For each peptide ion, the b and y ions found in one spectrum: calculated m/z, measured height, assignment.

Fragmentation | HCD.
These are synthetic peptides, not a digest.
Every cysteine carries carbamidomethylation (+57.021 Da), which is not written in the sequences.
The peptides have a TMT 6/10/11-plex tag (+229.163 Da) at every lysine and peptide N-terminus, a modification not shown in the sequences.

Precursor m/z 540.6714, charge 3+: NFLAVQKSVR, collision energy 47
(175.119, 96.0) (y(1))
(274.187, 11.0) (y(2))
(344.213, 92.0) (b(1))
(359.742, 3.0) (y(4)^2)
(361.219, 12.0) (y(3))
(423.772, 2.0) (y(5)^2)
(473.306, 4.0) (y(6)^2)
(491.282, 100.0) (b(2))
(508.824, 8.0) (y(7)^2)
(565.366, 7.0) (y(8)^2)
(604.366, 57.0) (b(3))
(630.397, 8.0) (b(7)^2)
(638.901, 6.0) (y(9)^2)
(673.913, 3.0) (b(8)^2)
(675.403, 59.0) (b(4))
(718.477, 4.0) (y(4))
(774.471, 14.0) (b(5))
(846.536, 7.0) (y(5))
(902.530, 6.0) (b(6))
(945.604, 7.0) (y(6))
(1016.641, 13.0) (y(7))
(1129.725, 4.0) (y(8))
(1276.794, 2.0) (y(9))

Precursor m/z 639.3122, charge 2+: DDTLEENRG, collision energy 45
(232.140, 13.0) (y(2))
(345.197, 38.0) (b(1))
(346.183, 82.0) (y(3))
(460.224, 100.0) (b(2))
(475.226, 37.0) (y(4))
(561.272, 92.0) (b(3))
(604.269, 15.0) (y(5))
(674.356, 56.0) (b(4))
(717.353, 15.0) (y(6))
(803.398, 50.0) (b(5))
(818.400, 49.0) (y(7))
(932.441, 9.0) (b(6))
(933.427, 33.0) (y(8))

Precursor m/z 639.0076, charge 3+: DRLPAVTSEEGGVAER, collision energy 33
(175.119, 60.0) (y(1))
(251.153, 30.0) (b(2)^2)
(375.199, 20.0) (y(3))
(391.740, 30.0) (b(5)^2)
(441.274, 30.0) (b(6)^2)
(491.798, 20.0) (b(7)^2)
(531.289, 10.0) (y(5))
(535.314, 20.0) (b(8)^2)
(588.310, 80.0) (y(6))
(599.835, 50.0) (b(9)^2)
(664.356, 50.0) (b(10)^2)
(692.867, 20.0) (b(11)^2)
(717.353, 50.0) (y(7))
(721.378, 100.0) (b(12)^2)
(770.912, 60.0) (b(13)^2)
(782.472, 10.0) (b(5))
(785.913, 20.0) (y(15)^2)
(806.431, 40.0) (b(14)^2)
(846.395, 30.0) (y(8))
(870.952, 50.0) (b(15)^2)
(881.541, 10.0) (b(6))
(933.427, 50.0) (y(9))
(1034.475, 60.0) (y(10))
(1133.543, 10.0) (y(11))
(1301.633, 10.0) (y(13))

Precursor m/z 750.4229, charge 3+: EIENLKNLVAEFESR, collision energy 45
(175.119, 52.0) (y(1))
(262.151, 100.0) (y(2))
(359.213, 91.0) (b(1))
(391.194, 6.0) (y(3))
(472.297, 39.0) (b(2))
(538.262, 36.0) (y(4))
(593.366, 29.0) (b(6)^2)
(601.339, 45.0) (b(3))
(650.387, 58.0) (b(7)^2)
(667.305, 8.0) (y(5))
(706.929, 26.0) (b(8)^2)
(711.401, 3.0) (y(10)^2)
(715.382, 59.0) (b(4))
(738.342, 23.0) (y(6))
(756.464, 19.0) (b(9)^2)
(767.943, 2.0) (y(11)^2)
(791.982, 10.0) (b(10)^2)
(824.965, 3.0) (y(12)^2)
(828.466, 31.0) (b(5))
(837.410, 20.0) (y(7))
(856.503, 8.0) (b(11)^2)
(889.486, 3.0) (y(13)^2)
(946.028, 3.0) (y(14)^2)
(950.494, 15.0) (y(8))
(1038.075, 3.0) (b(14)^2)
(1064.537, 20.0) (y(9))
(1421.795, 3.0) (y(10))

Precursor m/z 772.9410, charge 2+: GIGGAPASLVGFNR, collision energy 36
(175.119, 49.0) (y(1))
(287.192, 86.0) (b(1))
(289.162, 9.0) (y(2))
(400.276, 55.0) (b(2))
(436.230, 5.0) (y(3))
(457.297, 24.0) (b(3))
(480.767, 1.0) (y(9)^2)
(493.252, 22.0) (y(4))
(514.319, 46.0) (b(4))
(585.356, 100.0) (b(5))
(592.320, 13.0) (y(5))
(682.409, 4.0) (b(6))
(705.404, 7.0) (y(6))
(753.446, 20.0) (b(7))
(792.436, 9.0) (y(7))
(840.478, 37.0) (b(8))
(863.473, 4.0) (y(8))
(953.562, 29.0) (b(9))
(960.526, 50.0) (y(9))
(1031.563, 8.0) (y(10))
(1052.630, 16.0) (b(10))
(1088.585, 12.0) (y(11))
(1109.652, 9.0) (b(11))
(1145.606, 41.0) (y(12))
(1256.720, 3.0) (b(12))
(1258.690, 8.0) (y(13))
(1370.763, 7.0) (b(13))

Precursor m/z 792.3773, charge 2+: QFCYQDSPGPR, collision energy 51
(175.119, 29.0) (y(1))
(272.172, 16.0) (y(2))
(329.193, 8.0) (y(3))
(358.229, 100.0) (b(1))
(426.246, 31.0) (y(4))
(505.297, 34.0) (b(2))
(513.278, 49.0) (y(5))
(628.305, 1.0) (y(6))
(665.328, 29.0) (b(3))
(756.363, 1.0) (y(7))
(828.391, 4.0) (b(4))
(919.427, 1.0) (y(8))
(956.450, 2.0) (b(5))
(1071.477, 3.0) (b(6))

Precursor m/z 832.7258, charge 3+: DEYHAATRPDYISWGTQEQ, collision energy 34
(147.076, 61.0) (y(1))
(276.119, 11.0) (y(2))
(345.197, 36.0) (b(1))
(387.685, 17.0) (b(4)^2)
(404.178, 4.0) (y(3))
(423.203, 8.0) (b(5)^2)
(458.722, 5.0) (b(6)^2)
(474.240, 33.0) (b(2))
(505.225, 1.0) (y(4))
(509.246, 1.0) (b(7)^2)
(562.247, 1.0) (y(5))
(587.296, 15.0) (b(8)^2)
(635.823, 1.0) (b(9)^2)
(637.303, 26.0) (b(3))
(693.336, 100.0) (b(10)^2)
(774.362, 15.0) (b(4))
(774.868, 31.0) (b(11)^2)
(831.410, 21.0) (b(12)^2)
(845.399, 8.0) (b(5))
(874.926, 25.0) (b(13)^2)
(916.436, 5.0) (b(6))
(967.965, 6.0) (b(14)^2)
(996.476, 13.0) (b(15)^2)
(1017.484, 3.0) (b(7))
(1047.000, 5.0) (b(16)^2)
(1111.029, 5.0) (b(17)^2)
(1173.585, 1.0) (b(8))
(1175.551, 2.0) (b(18)^2)
(1385.665, 3.0) (b(10))

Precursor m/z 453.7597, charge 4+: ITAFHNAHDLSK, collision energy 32
(232.158, 1.0) (y(2)^2)
(343.254, 6.0) (b(1))
(374.540, 16.0) (b(8)^3)
(376.276, 26.0) (y(1))
(384.210, 5.0) (y(8)^3)
(400.237, 10.0) (b(5)^2)
(412.882, 59.0) (b(9)^3)
(414.742, 8.0) (y(5)^2)
(433.233, 1.0) (y(9)^3)
(444.302, 10.0) (b(2))
(450.261, 2.0) (y(6)^2)
(450.577, 2.0) (b(10)^3)
(457.258, 26.0) (b(6)^2)
(463.308, 100.0) (y(2))
(479.588, 2.0) (b(11)^3)
(492.777, 28.0) (b(7)^2)
(507.283, 7.0) (y(7)^2)
(515.339, 33.0) (b(3))
(561.306, 9.0) (b(8)^2)
(575.812, 13.0) (y(8)^2)
(576.392, 20.0) (y(3))
(618.820, 39.0) (b(9)^2)
(649.346, 3.0) (y(9)^2)
(662.407, 25.0) (b(4))
(691.419, 14.0) (y(4))
(735.389, 2.0) (y(11)^2)
(799.466, 3.0) (b(5))
(828.478, 3.0) (y(5))
(899.515, 2.0) (y(6))
(913.509, 3.0) (b(6))
(984.546, 4.0) (b(7))

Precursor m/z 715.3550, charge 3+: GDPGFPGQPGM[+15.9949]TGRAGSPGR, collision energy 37
(175.119, 13.1) (y(1))
(287.192, 3.0) (b(1))
(329.193, 7.1) (y(3))
(379.207, 16.2) (y(8)^2)
(402.219, 100.0) (b(2))
(416.225, 2.0) (y(4))
(429.731, 5.1) (y(9)^2)
(473.247, 4.0) (y(5))
(499.271, 1.0) (b(3))
(544.284, 7.1) (y(6))
(556.293, 13.1) (b(4))
(580.285, 3.0) (y(12)^2)
(672.826, 2.0) (y(14)^2)
(703.361, 43.4) (b(5))
(721.352, 6.1) (y(15)^2)
(823.397, 2.0) (y(17)^2)
(857.435, 6.1) (b(7))
(858.454, 3.0) (y(9))
(864.920, 1.0) (b(16)^2)
(871.923, 23.2) (y(18)^2)
(985.494, 10.1) (b(8))

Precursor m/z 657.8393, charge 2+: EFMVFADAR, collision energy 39
(175.119, 15.0) (y(1))
(246.156, 100.0) (y(2))
(359.213, 15.0) (b(1))
(361.183, 1.0) (y(3))
(432.220, 1.0) (y(4))
(506.281, 13.0) (b(2))
(579.289, 2.0) (y(5))
(637.322, 26.0) (b(3))
(678.357, 2.0) (y(6))
(736.390, 21.0) (b(4))
(809.397, 2.0) (y(7))
(883.459, 7.0) (b(5))
(954.496, 3.0) (b(6))
(956.466, 5.0) (y(8))
(1069.523, 17.0) (b(7))
(1140.560, 1.0) (b(8))

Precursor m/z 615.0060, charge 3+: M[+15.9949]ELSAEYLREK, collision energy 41
(253.163, 8.0) (y(2)^2)
(331.213, 7.0) (y(3)^2)
(376.276, 74.0) (y(1))
(387.755, 10.0) (y(4)^2)
(469.287, 77.0) (y(5)^2)
(505.318, 100.0) (y(2))
(506.248, 11.0) (b(2))
(533.808, 7.0) (y(6)^2)
(569.327, 33.0) (y(7)^2)
(612.843, 34.0) (y(8)^2)
(661.419, 6.0) (y(3))
(669.385, 53.0) (y(9)^2)
(706.364, 11.0) (b(4))
(733.906, 69.0) (y(10)^2)
(774.503, 6.0) (y(4))
(777.401, 15.0) (b(5))
(906.444, 18.0) (b(6))
(937.567, 13.0) (y(5))
(1066.609, 12.0) (y(6))
(1137.646, 10.0) (y(7))
(1224.679, 30.0) (y(8))
(1337.763, 7.0) (y(9))

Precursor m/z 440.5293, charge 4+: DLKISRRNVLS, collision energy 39
(106.050, 25.6) (y(1))
(219.134, 9.3) (y(2))
(345.197, 76.8) (b(1))
(391.257, 9.3) (b(6)^3)
(408.273, 100.0) (b(3)^2)
(416.243, 2.3) (y(7)^2)
(434.612, 2.3) (y(9)^3)
(443.291, 32.6) (b(7)^3)
(458.281, 11.6) (b(2))
(464.815, 18.6) (b(4)^2)
(472.307, 48.8) (y(10)^3)
(472.785, 2.3) (y(8)^2)
(481.305, 16.3) (b(8)^3)
(508.331, 18.6) (b(5)^2)
(514.328, 14.0) (b(9)^3)
(586.382, 7.0) (b(6)^2)
(588.346, 4.7) (y(5))

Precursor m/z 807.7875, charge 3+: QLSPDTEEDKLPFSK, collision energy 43
(120.081, 2.0) (Imm-F)
(358.229, 100.0) (b(1))
(376.276, 22.0) (y(1))
(463.308, 27.0) (y(2))
(471.313, 35.0) (b(2))
(558.345, 29.0) (b(3))
(589.389, 13.0) (y(6)^2)
(610.376, 9.0) (y(3))
(646.903, 1.0) (y(7)^2)
(707.429, 56.0) (y(4))
(770.425, 13.0) (b(5))
(801.425, 5.0) (b(10)^2)
(820.513, 7.0) (y(5))
(826.469, 3.0) (y(10)^2)
(857.967, 1.0) (b(11)^2)
(871.472, 2.0) (b(6))
(932.509, 2.0) (y(12)^2)
(1000.515, 3.0) (b(7))
(1032.567, 1.0) (y(14)^2)
(1129.557, 3.0) (b(8))
(1244.584, 7.0) (b(9))

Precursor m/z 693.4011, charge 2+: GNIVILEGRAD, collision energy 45
(134.045, 7.0) (y(1))
(205.082, 12.0) (y(2))
(287.192, 23.0) (b(1))
(361.183, 5.0) (y(3))
(401.235, 67.0) (b(2))
(418.204, 52.0) (y(4))
(514.319, 93.0) (b(3))
(547.247, 7.0) (y(5))
(591.364, 5.0) (b(9)^2)
(613.387, 100.0) (b(4))
(660.331, 7.0) (y(6))
(726.471, 37.0) (b(5))
(773.415, 8.0) (y(7))
(839.555, 7.0) (b(6))
(872.484, 7.0) (y(8))
(968.598, 3.0) (b(7))
(985.568, 2.0) (y(9))
(1025.619, 3.0) (b(8))
(1099.611, 2.0) (y(10))